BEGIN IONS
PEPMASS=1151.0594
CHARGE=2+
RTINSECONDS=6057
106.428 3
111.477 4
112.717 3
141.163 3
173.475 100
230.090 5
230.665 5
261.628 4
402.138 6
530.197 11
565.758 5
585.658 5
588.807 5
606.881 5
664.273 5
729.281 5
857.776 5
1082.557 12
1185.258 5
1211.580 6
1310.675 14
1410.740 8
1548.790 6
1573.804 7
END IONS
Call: [Carbamyl]-WGDAGAQYVVESTGVFTTIEK
Match probability: 40%
Fragment annotation:
  1082.557 y10
  1310.675 y12
  230.090 b1
  402.138 b3
  530.197 b5
  729.281 b7

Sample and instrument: The specimen is from Labeo rohita. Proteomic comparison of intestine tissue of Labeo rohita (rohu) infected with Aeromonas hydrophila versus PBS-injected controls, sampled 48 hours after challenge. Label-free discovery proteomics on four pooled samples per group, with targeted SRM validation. Recorded for this sample: material: intestine tissue; treatment: vehicle (PBS injection); time: 48 hours post infection. Digest: trypsin. Tandem mass spectra were obtained on Orbitrap Fusion by means of HCD fragmentation.